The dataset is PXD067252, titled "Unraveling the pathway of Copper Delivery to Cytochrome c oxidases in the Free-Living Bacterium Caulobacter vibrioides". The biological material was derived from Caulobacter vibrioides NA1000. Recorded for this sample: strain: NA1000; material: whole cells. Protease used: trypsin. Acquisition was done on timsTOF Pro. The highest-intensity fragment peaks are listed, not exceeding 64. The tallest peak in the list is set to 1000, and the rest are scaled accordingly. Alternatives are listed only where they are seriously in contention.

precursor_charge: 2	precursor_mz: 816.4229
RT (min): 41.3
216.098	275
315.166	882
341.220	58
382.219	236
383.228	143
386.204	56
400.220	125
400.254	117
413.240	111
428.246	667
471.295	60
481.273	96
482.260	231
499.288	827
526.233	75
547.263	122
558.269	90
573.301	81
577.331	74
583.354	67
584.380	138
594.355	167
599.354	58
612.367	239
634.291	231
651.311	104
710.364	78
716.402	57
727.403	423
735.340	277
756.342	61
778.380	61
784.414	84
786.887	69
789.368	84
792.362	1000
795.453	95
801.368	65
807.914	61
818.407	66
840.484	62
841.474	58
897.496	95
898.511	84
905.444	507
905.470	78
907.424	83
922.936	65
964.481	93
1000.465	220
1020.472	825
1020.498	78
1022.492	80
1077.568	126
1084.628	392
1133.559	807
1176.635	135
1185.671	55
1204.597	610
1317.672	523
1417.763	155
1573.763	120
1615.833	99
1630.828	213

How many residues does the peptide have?
Its length is 15 residues.

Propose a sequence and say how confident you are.
TNVLAIDLGTSEGWR, 99%

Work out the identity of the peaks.
- y4, 547.263
- y5, 634.291
- y6, 735.340
- y7, 792.362
- y8, 905.444
- y9, 1020.472
- y10, 1133.559
- y11, 1204.597
- y12, 1317.672
- b2, 216.098
- b3, 315.166
- b4, 428.246
- b5, 499.288
- b6, 612.367
- b7, 727.403
- b8, 840.484
- b9, 897.496
- y10-H2O++, 558.269
- b5-H2O, 481.273
- b5-NH3, 482.260
- b6-H2O, 594.355
- b7-NH3, 710.364
- a4, 400.254
- a5, 471.295
- parent-NH3++, 807.914
- LAID internal, 413.240